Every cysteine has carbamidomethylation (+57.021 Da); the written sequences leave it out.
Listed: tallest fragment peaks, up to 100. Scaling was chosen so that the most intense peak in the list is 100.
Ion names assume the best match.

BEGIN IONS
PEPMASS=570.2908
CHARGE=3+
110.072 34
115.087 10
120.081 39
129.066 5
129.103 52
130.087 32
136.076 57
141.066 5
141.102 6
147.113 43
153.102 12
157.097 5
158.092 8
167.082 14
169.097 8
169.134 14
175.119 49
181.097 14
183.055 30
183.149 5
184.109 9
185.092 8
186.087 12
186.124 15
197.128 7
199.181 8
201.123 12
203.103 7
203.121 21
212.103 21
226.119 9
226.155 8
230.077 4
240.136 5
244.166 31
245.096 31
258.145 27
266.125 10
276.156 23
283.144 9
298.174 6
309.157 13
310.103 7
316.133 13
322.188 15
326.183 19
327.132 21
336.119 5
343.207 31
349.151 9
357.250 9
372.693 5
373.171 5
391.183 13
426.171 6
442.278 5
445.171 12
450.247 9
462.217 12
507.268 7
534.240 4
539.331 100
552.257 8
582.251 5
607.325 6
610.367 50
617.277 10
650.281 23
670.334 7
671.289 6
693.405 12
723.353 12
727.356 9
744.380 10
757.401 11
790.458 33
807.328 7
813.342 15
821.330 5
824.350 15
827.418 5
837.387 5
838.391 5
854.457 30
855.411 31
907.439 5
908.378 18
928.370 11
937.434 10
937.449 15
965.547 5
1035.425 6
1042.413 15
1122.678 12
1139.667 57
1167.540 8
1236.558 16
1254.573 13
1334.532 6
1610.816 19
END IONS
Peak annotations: 175.119 y_1 +R | 343.207 y_3 +PA | 442.278 y_4 +V | 539.331 y_5 +P | 610.367 y_6 +A | 757.401 y_7 +M[+15.9949] | 854.457 y_8 +P | 322.188 b_3 +LAH | 450.247 b_4 +Q | 507.268 b_5 +G | 670.334 b_6 +Y | 727.356 b_7 +G | 855.411 b_8 +Q | 158.092 y_1-NH3 | 326.183 y_3-NH3 | 693.405 y_7-CH4SO | 790.458 y_8-CH4SO | 838.391 b_8-NH3 | 723.353 b_14-H2O++ | 827.418 a_8 | 316.133 internal PM[+15.9949]A | 349.151 internal QGY | 110.072 H immonium | 136.076 Y immonium
Plausible peptides: {"LAHQGYGQPM[+15.9949]APVPAR": 0.99}
Mods: oxidation on M10 | Monoisotopic mass: 1707.8515 Da | Intensity explained: 35% | Bonds covered: 12 of 15 | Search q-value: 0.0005 | Precursor neutral mass: 1707.851 Da | Order taken from the database: L1-H3, P14-A15

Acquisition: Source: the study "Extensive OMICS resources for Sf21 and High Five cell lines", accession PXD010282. Organisms in this study: Spodoptera frugiperda and Trichoplusia ni. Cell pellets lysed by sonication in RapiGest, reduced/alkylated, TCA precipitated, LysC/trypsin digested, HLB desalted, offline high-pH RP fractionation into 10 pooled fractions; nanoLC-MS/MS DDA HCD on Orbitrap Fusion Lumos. Recorded for this sample: strain: Sf21; material: cells; extract: tryptic peptides, high pH reversed-phase prefractionated; method: MaxQuant Andromeda peak list, HCD FTMS. Peptides were generated by digestion with trypsin. Charge deconvolution was applied to those fragments whose charge was readable.